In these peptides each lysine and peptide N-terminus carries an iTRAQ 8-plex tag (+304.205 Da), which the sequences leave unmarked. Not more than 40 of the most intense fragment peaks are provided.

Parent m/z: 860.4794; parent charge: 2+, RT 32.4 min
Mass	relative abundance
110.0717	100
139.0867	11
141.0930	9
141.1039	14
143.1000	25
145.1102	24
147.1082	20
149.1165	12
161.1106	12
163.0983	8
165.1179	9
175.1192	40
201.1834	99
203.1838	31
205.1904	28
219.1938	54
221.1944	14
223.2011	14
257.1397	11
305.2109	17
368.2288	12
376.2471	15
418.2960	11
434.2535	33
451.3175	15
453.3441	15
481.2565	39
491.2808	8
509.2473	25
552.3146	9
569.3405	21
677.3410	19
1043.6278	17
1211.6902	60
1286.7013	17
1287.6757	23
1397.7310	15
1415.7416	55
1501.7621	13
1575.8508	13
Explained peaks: 175.1192: y1 +R; 569.3405: y5; 1043.6278: y9; 1286.7013: y12 +GAD; 434.2535: b1 +E; 491.2808: b2 +G; 677.3410: b4 +AD; 368.2288: y3-NH3; 552.3146: y5-NH3; 1211.6902: y11-H2O; 305.2109: intact tag
Proposed sequence: EGADITFIPSPLR - 0.90
Theoretical neutral mass: 1718.9510 Da | Error: -3.9 ppm | Matched intensity: 26% | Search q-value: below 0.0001 | Order not fixed by the main ion series: A3-D4, I5-I8, P9-L12

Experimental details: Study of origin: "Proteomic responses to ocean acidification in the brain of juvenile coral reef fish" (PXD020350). The specimen is from Acanthochromis polyacanthus. Recorded for this sample: material: whole brain; time: juvenile, 5 weeks old; extract: protein, tryptic peptides, SCX fractionated; mixed channels: control and elevated CO2 (short-term, long-term, inter-generational) for sensitive and tolerant parental phenotypes. Peptides were generated by digestion with trypsin. Instrument used: Q Exactive HF.